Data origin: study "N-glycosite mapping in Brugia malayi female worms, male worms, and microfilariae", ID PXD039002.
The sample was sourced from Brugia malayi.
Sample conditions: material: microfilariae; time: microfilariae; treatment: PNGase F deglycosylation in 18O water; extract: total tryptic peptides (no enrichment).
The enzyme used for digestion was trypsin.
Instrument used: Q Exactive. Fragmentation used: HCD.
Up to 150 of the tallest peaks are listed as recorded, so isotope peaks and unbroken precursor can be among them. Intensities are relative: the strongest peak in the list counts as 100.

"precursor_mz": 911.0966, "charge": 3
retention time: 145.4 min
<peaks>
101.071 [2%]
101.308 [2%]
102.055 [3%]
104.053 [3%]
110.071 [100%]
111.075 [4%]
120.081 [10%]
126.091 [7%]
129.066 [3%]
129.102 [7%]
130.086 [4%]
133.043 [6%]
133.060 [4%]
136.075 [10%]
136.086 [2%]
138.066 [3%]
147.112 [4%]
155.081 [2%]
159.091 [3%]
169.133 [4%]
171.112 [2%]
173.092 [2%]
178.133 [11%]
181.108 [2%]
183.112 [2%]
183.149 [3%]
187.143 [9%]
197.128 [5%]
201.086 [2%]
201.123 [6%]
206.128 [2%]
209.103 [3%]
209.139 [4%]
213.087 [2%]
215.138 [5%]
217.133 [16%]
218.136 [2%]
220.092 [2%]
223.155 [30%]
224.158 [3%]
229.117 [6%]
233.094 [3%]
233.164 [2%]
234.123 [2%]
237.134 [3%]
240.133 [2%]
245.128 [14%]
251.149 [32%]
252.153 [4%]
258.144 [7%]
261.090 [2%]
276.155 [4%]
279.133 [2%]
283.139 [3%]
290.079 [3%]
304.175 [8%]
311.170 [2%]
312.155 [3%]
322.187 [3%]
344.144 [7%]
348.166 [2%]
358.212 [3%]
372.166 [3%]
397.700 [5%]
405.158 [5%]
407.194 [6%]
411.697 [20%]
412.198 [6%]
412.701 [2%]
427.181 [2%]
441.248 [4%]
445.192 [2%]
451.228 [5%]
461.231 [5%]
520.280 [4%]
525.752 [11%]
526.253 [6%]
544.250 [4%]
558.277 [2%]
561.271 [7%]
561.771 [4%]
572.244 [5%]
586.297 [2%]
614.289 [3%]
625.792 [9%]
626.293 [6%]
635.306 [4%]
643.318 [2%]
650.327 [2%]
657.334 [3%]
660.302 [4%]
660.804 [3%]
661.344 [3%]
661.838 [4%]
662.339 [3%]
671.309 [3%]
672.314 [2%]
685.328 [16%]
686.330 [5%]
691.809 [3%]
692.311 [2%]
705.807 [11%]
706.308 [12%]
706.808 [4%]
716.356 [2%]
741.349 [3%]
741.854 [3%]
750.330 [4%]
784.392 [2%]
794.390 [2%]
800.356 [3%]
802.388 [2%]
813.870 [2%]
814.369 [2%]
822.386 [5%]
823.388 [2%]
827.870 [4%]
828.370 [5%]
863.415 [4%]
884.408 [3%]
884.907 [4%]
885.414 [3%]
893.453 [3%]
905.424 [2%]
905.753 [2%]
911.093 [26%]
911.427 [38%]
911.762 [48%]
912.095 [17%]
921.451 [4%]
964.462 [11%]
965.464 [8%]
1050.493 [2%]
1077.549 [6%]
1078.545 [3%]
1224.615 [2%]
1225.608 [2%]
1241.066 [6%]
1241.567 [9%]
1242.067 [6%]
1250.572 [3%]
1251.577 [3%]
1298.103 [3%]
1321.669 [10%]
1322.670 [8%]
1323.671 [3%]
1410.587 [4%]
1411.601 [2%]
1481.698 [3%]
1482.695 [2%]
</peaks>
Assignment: HLAEYAHVEAEC(+57.02)PFITLDDLMEK
Assignment confidence: near certain
PTMs: carbamidomethylation on C12
Observed mass: 2730.268 Da
Interpreted peaks: 102.06 E immonium; 104.05 M immonium; 110.07 H immonium; 111.08 H immonium iso1; 120.08 F immonium; 129.10 y1-H2O; 130.09 y1-NH3; 133.04 C(cam) immonium; 136.08 Y immonium; 147.11 y1; 173.09 internal-AE-CO; 181.11 internal-AH-CO; 187.14 internal-IT-CO; 197.13 internal-IT-H2O; 201.09 internal-AE; 201.12 internal-VE-CO; 209.10 internal-AH; 209.14 internal-HV-CO; 215.14 internal-IT; 217.13 internal-PF-CO; 218.14 internal-PF-CO iso1; 223.16 a2; 224.16 a2 iso1; 229.12 internal-VE; 233.09 internal-ME-CO; 237.13 internal-HV; 245.13 internal-PF; 251.15 b2; 252.15 b2 iso1; 258.14 y2-H2O; 261.09 internal-ME; 276.16 y2; 290.08 internal-EC(+57.02); 304.18 b3-H2O; 322.19 b3; 344.14 internal-LDD; 358.21 internal-PFI; 372.17 internal-YAH; 405.16 internal-C(+57.02)PF; 407.19 y3; 411.70 b7²⁺; 412.20 b7²⁺ iso1; 412.70 b7²⁺ iso2; 445.19 internal-TLDD; 451.23 b4; 461.23 b8²⁺; 520.28 y4; 525.75 b9²⁺; 526.25 b9²⁺ iso1; 561.27 b10²⁺; 561.77 b10²⁺ iso1; 586.30 a5; 614.29 b5; 625.79 b11²⁺; 626.29 b11²⁺ iso1; 635.31 y5; 657.33 a6; 685.33 b6; 686.33 b6 iso1; 705.81 b12²⁺; 706.31 b12²⁺ iso1; 706.81 b12²⁺ iso2; 741.35 y12²⁺; 741.85 y12²⁺ iso1; 750.33 y6; 794.39 a7; 822.39 b7; 823.39 b7 iso1; 827.87 b14²⁺; 828.37 b14²⁺ iso1; 863.42 y7; 884.41 b15²⁺; 884.91 b15²⁺ iso1; 885.41 b15²⁺ iso2; 905.42 precursor-NH3³⁺; 905.75 precursor-NH3³⁺ iso1; 911.09 precursor³⁺; 911.43 precursor³⁺ iso1; 911.76 precursor³⁺ iso2; 912.10 precursor³⁺ iso3; 921.45 b8; 964.46 y8; 965.46 y8 iso1; 1050.49 b9; 1077.55 y9; 1078.55 y9 iso1; 1224.62 y10; 1225.61 y10 iso1; 1241.07 y21²⁺; 1241.57 y21²⁺ iso1; 1242.07 y21²⁺ iso2; 1250.57 b11; 1251.58 b11 iso1; 1321.67 y11; 1322.67 y11 iso1; 1323.67 y11 iso2; 1481.70 y12; 1482.70 y12 iso1